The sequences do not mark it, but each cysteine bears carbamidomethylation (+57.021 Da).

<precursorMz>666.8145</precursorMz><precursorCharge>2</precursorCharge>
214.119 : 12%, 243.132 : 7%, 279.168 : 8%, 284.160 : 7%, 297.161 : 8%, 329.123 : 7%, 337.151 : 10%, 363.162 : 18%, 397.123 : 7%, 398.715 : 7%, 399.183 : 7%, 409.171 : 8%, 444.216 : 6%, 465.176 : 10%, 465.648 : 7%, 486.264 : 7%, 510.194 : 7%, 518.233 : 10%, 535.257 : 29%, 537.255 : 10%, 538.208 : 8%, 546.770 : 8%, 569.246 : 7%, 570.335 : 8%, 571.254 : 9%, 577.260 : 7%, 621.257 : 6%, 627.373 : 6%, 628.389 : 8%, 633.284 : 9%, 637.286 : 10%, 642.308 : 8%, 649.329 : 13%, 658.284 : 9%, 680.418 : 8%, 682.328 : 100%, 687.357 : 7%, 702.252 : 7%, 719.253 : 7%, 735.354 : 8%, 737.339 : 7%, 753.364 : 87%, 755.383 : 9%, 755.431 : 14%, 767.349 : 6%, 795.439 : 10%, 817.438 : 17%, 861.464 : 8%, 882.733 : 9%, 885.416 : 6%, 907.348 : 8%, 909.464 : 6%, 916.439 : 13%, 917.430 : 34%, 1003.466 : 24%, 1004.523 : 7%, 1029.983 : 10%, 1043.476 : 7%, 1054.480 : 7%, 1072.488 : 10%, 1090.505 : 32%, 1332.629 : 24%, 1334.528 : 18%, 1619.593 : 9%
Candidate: EISSYAFSCIR
Match confidence: very high
Chemical formula: C58H89N15O19S | Precursor mass error: -2.7 ppm | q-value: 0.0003 | Protein's organism: Mus musculus | Neutral mass: 1331.614 Da | Residues the ladder does not order: E1-I2, C9-R11
Fragment assignments:
214.119 : 12% [?], 243.132 : 7% [b2], 279.168 : 8% [?], 284.160 : 7% [?], 297.161 : 8% [?], 329.123 : 7% [?], 337.151 : 10% [?], 363.162 : 18% [?], 397.123 : 7% [?], 398.715 : 7% [?], 399.183 : 7% [b4-18], 409.171 : 8% [internal SSYA], 444.216 : 6% [?], 465.176 : 10% [?], 465.648 : 7% [?], 486.264 : 7% [?], 510.194 : 7% [?], 518.233 : 10% [y4-17], 535.257 : 29% [y4], 537.255 : 10% [?], 538.208 : 8% [?], 546.770 : 8% [?], 569.246 : 7% [?], 570.335 : 8% [?], 571.254 : 9% [?], 577.260 : 7% [?], 621.257 : 6% [?], 627.373 : 6% [?], 628.389 : 8% [?], 633.284 : 9% [b6-18], 637.286 : 10% [?], 642.308 : 8% [?], 649.329 : 13% [?], 658.284 : 9% [?], 680.418 : 8% [?], 682.328 : 100% [y5], 687.357 : 7% [?], 702.252 : 7% [?], 719.253 : 7% [?], 735.354 : 8% [y6-18], 737.339 : 7% [?], 753.364 : 87% [y6], 755.383 : 9% [?], 755.431 : 14% [?], 767.349 : 6% [?], 795.439 : 10% [?], 817.438 : 17% [?], 861.464 : 8% [?], 882.733 : 9% [?], 885.416 : 6% [b8], 907.348 : 8% [?], 909.464 : 6% [?], 916.439 : 13% [y7], 917.430 : 34% [?], 1003.466 : 24% [y8], 1004.523 : 7% [?], 1029.983 : 10% [?], 1043.476 : 7% [?], 1054.480 : 7% [?], 1072.488 : 10% [y9-18], 1090.505 : 32% [y9], 1332.629 : 24% [?], 1334.528 : 18% [?], 1619.593 : 9% [?]

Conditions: Species of origin: Mus musculus. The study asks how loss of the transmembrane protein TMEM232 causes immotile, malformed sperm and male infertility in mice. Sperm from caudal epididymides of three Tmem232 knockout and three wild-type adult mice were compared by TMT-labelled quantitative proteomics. Digest: trypsin. MS used: timsTOF Pro. Peaks come from MaxQuant's processed lists, in which most multiply charged fragments are given as 1+.